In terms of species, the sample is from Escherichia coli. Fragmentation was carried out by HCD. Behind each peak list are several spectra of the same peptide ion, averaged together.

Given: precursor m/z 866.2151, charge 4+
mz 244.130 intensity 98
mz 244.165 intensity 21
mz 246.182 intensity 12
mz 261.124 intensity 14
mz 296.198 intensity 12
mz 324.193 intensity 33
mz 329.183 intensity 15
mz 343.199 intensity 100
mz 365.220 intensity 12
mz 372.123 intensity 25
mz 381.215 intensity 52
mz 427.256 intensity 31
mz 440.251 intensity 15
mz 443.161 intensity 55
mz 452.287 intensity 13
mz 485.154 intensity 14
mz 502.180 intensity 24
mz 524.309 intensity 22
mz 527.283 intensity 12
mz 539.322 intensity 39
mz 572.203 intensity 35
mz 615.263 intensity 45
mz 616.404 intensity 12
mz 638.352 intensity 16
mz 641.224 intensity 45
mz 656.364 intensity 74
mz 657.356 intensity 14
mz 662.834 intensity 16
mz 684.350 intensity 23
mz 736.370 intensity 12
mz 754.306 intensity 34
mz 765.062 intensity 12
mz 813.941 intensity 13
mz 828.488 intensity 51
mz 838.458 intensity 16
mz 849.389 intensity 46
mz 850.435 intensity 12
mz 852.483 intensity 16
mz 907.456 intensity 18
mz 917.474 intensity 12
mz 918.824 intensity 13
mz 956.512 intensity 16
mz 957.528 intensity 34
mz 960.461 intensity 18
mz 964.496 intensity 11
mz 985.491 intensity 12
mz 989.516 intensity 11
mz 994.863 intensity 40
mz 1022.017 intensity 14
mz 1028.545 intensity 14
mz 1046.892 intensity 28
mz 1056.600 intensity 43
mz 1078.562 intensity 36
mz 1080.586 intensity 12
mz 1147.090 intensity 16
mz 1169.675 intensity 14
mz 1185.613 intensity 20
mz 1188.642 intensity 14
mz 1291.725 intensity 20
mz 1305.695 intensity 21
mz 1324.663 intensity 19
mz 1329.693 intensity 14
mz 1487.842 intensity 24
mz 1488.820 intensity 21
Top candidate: Q[Gln->pyro-Glu]VIGVDINQHAVDTINRGEIHIVEPDLASVVK
How sure: 0.90
Formula: C152H249N43O49
Share of listed intensity explained: 29%
Cleavages seen: 14 of 31
Organism: Escherichia coli
Fragment annotation:
246.182: y2
616.404: y6
828.488: y8
957.528: y9
1056.600: y10
1169.675: y11
918.824: y25^3
956.512: y26^3
994.863: y27^3
1046.892: y29^3
838.458: y31^4
324.193: b3
381.215: b4
1022.017: b19^2
1078.562: b20^2
1147.090: b21^2
765.062: b21^3
296.198: a3
329.183: TIN internal